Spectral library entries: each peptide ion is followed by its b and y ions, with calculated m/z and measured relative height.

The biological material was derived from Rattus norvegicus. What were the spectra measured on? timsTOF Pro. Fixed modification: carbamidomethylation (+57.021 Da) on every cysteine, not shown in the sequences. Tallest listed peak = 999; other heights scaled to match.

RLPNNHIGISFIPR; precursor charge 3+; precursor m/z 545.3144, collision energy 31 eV
272.172 139 "y2";
366.699 380 "b6^2";
451.751 353 "b8^2";
481.288 103 "b4";
508.293 175 "b9^2";
532.324 238 "y4";
551.809 269 "b10^2";
577.327 69 "y10^2";
595.331 534 "b5";
619.356 214 "y5";
682.875 214 "y12^2";
732.390 287 "b6";
732.440 226 "y6";
789.462 999 "y7";
845.474 72 "b7";
902.546 275 "y8";
1102.612 127 "b10"

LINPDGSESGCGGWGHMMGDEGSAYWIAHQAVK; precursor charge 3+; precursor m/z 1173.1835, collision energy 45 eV
341.218 223 "b3";
553.298 595 "b5";
653.373 578 "y6";
665.849 784 "y12^2";
697.352 314 "b7";
766.457 586 "y7";
826.394 694 "b8";
1044.475 735 "y19^2";
1115.600 182 "y9";
1130.478 999 "b11";
1194.536 627 "y22^2";
1346.578 677 "y25^2";
1646.188 322 "y31^2"

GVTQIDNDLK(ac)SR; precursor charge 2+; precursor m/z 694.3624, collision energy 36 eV
258.145 461 "b3";
262.151 401 "y2";
386.203 666 "b4";
432.257 487 "y3";
499.287 461 "b5";
545.341 282 "y4";
614.314 529 "b6";
660.367 999 "y5";
728.357 572 "b7";
774.410 230 "y6";
843.384 427 "b8";
889.437 777 "y7";
956.468 282 "b9";
1002.521 452 "y8";
1126.574 521 "b10";
1130.580 290 "y9";
1231.628 85 "y10"

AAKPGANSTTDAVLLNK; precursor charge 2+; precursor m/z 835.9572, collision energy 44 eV
261.156 741 "y2";
374.240 404 "y3";
425.251 786 "b5";
487.324 337 "y4";
610.331 977 "b7";
657.429 629 "y6";
772.456 438 "y7";
974.552 123 "y9";
1014.485 517 "b11";
1061.584 853 "y10";
1085.522 483 "b12";
1175.627 707 "y11";
1184.591 999 "b13";
1297.675 326 "b14";
1400.738 303 "y14"

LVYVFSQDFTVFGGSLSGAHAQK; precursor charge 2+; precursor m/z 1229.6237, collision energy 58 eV
376.223 227 "b3";
483.267 303 "y4";
611.326 613 "y6";
622.360 999 "b5";
709.392 303 "b6";
811.442 628 "y8";
898.474 204 "y9";
955.496 379 "y10";
1012.517 863 "y11";
1099.546 363 "b9";
1159.585 416 "y12";
1200.594 288 "b10";
1359.702 76 "y14";
1506.770 250 "y15";
1621.797 250 "y16"

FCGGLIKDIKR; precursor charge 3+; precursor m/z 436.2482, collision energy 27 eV
303.214 528 "y2";
308.106 438 "b2";
330.214 896 "y5^2";
386.756 387 "y6^2";
416.298 419 "y3";
422.149 857 "b4";
500.319 999 "y9^2";
531.325 606 "y4";
580.334 574 "y10^2";
659.420 445 "y5";
772.504 470 "y6";
885.588 406 "y7";
891.439 219 "b8";
942.609 342 "y8";
999.631 200 "y9"

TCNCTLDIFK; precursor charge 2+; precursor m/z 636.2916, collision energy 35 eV
262.086 801 "b2";
294.181 813 "y2";
407.265 151 "y3";
522.292 941 "y4";
635.376 999 "y5";
736.424 929 "y6";
896.455 604 "y7";
978.402 116 "b8";
1010.498 906 "y8";
1170.528 256 "y9"

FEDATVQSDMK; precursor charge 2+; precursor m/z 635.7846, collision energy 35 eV
277.118 682 "b2";
392.145 586 "b3";
393.180 250 "y3";
463.182 999 "b4";
480.212 797 "y4";
564.230 913 "b5";
608.271 336 "y5";
707.339 720 "y6";
808.387 490 "y7";
879.424 96 "y8";
994.451 932 "y9";
1123.494 423 "y10"

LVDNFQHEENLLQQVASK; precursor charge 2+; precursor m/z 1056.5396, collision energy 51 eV
404.250 746 "y4";
660.367 830 "y6";
717.357 886 "b6";
854.416 999 "b7";
983.458 676 "b8";
1000.579 492 "y9";
1129.621 478 "y10";
1395.723 577 "y12"

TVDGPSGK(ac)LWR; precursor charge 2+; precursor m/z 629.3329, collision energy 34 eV
316.150 576 "b3";
361.198 423 "y2";
373.172 374 "b4";
474.282 310 "y3";
644.388 320 "y4";
701.409 418 "y5";
784.384 54 "b8";
788.441 350 "y6";
885.494 517 "y7";
897.468 325 "b9";
942.516 999 "y8";
1057.542 969 "y9"

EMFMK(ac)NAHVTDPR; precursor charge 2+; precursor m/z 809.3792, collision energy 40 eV
272.172 999 "y2";
387.199 543 "y3";
408.159 496 "b3";
488.246 679 "y4";
587.315 543 "y5";
709.305 320 "b5";
724.374 471 "y6";
795.411 80 "y7";
894.385 272 "b7";
909.454 160 "y8";
1031.444 512 "b8";
1079.559 711 "y9";
1130.512 496 "b9";
1210.600 431 "y10";
1231.560 112 "b10";
1346.587 336 "b11";
1357.668 248 "y11"

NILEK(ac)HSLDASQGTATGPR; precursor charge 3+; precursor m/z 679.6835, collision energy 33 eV
228.134 471 "b2";
272.172 312 "y2";
329.193 487 "y3";
341.218 261 "b3";
394.206 497 "y8^2";
430.241 353 "y4";
470.261 225 "b4";
501.278 610 "y5";
530.755 369 "y11^2";
546.788 856 "b9^2";
582.306 435 "b10^2";
587.297 400 "y12^2";
602.326 384 "y6";
625.822 727 "b11^2";
640.366 384 "b5";
659.347 999 "y7";
689.852 379 "b12^2";
699.342 435 "y14^2";
718.362 394 "b13^2";
784.395 456 "y15^2";
787.406 707 "y8";
804.405 113 "b15^2";
848.916 476 "y16^2";
854.929 456 "b16^2";
874.438 543 "y9";
883.439 266 "b17^2";
905.458 707 "y17^2";
945.475 559 "y10";
977.541 97 "b8";
1060.502 312 "y11";
1092.568 102 "b9";
1163.605 251 "b10";
1173.586 72 "y12";
1250.638 159 "b11";
1260.618 261 "y13"